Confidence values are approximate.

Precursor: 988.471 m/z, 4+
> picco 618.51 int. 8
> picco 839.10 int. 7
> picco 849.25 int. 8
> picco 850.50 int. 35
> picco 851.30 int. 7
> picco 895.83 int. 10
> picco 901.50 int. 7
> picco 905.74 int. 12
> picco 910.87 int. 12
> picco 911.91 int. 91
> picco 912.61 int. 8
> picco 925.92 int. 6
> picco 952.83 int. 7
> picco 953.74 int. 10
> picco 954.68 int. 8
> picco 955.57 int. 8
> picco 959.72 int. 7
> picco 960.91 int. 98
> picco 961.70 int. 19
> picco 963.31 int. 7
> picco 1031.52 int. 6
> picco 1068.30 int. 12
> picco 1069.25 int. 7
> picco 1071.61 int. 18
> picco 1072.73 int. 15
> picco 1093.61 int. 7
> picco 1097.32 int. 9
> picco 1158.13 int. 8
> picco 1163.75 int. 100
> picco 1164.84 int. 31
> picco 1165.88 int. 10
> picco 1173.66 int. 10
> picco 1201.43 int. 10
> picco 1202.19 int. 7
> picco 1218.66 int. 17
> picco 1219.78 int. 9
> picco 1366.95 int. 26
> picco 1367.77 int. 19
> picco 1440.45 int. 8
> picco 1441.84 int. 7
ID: WYIPLADLVFPSPEESEASPQVHPFPDHELEDMK via the M+1 peak (prob. 0.45); WYIPLADLVFPSPEESEASPQ(deam)VHPFPDHELEDMK (prob. 0.35)
A deamidated peptide is hard to tell from a heavier isotope of the unmodified one.
Observed mass: 3949.855 Da (M+1 peak)
Fragment matches (first sequence):
> picco 618.51 int. 8 n/a
> picco 839.10 int. 7 n/a
> picco 849.25 int. 8 n/a
> picco 850.50 int. 35 y(22) 3+
> picco 851.30 int. 7 n/a
> picco 895.83 int. 10 n/a
> picco 901.50 int. 7 y(7)
> picco 905.74 int. 12 n/a
> picco 910.87 int. 12 n/a
> picco 911.91 int. 91 n/a
> picco 912.61 int. 8 n/a
> picco 925.92 int. 6 n/a
> picco 952.83 int. 7 n/a
> picco 953.74 int. 10 y(16) 2+
> picco 954.68 int. 8 n/a
> picco 955.57 int. 8 n/a
> picco 959.72 int. 7 n/a
> picco 960.91 int. 98 y(25) 3+
> picco 961.70 int. 19 n/a
> picco 963.31 int. 7 n/a
> picco 1031.52 int. 6 n/a
> picco 1068.30 int. 12 n/a
> picco 1069.25 int. 7 n/a
> picco 1071.61 int. 18 b(9)
> picco 1072.73 int. 15 b(9) M+1
> picco 1093.61 int. 7 n/a
> picco 1097.32 int. 9 y(19) 2+
> picco 1158.13 int. 8 n/a
> picco 1163.75 int. 100 n/a
> picco 1164.84 int. 31 n/a
> picco 1165.88 int. 10 n/a
> picco 1173.66 int. 10 n/a
> picco 1201.43 int. 10 n/a
> picco 1202.19 int. 7 n/a
> picco 1218.66 int. 17 b(10)
> picco 1219.78 int. 9 b(10) M+1
> picco 1366.95 int. 26 y(24) 2+
> picco 1367.77 int. 19 n/a
> picco 1440.45 int. 8 y(25) 2+
> picco 1441.84 int. 7 n/a

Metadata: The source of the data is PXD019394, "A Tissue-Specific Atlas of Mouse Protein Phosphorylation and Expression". The analysed material came from Mus musculus. Part of a tissue atlas of mouse protein expression and phosphorylation across nine tissues. These runs hold brain protein expression profiled by GeLC-MS, with 12 gel slices, and testis phosphoproteome profiled by SCX fractionation and IMAC enrichment, with 12 fractions each injected twice. Conditions of this sample: run type: fraction series; material: brain; extract: whole proteome, in-gel tryptic digest; fraction: 5. Cleaved with trypsin. The instrument was LTQ Orbitrap, and the fragmentation method was CID. Fragment tolerance: 0.5 m/z.